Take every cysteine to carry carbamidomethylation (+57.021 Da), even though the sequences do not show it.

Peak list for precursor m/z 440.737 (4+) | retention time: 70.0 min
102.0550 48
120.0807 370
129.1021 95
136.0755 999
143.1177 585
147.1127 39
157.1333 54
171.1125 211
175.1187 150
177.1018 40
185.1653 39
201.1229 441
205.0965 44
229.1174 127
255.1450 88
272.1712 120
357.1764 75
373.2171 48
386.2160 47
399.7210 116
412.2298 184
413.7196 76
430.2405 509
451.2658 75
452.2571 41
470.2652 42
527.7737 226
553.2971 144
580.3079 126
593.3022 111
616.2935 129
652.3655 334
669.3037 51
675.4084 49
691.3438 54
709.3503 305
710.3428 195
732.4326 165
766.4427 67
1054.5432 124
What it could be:
#1 AVHGHNPILDLYGTPR (prob. 0.99)
Molecular formula: C79H122N24O22; Intensity explained: 63%; Bonds covered: 11 of 15; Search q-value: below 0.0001; Taxon: Rhizobium leguminosarum; Order taken from the database: A1-V2, H3-N6
Labelled peaks: y1 (175.1187); y2 (272.1712); y3 (373.2171); y4 (430.2405); y5 (593.3022); b2 (171.1125); b6 (616.2935); b7^2 (357.1764); b8^2 (413.7196); b9^2 (470.2652); b10 (1054.5432); b10^2 (527.7737); y2-NH3 (255.1450); y4-H2O (412.2298); a2 (143.1177); int(LD-CO) (201.1229); int(LD) (229.1174); imm(Y) (136.0755)

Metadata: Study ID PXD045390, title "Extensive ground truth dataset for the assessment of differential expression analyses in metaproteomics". The digest was prepared with trypsin. Acquisition: HCD on Orbitrap Exploris 480.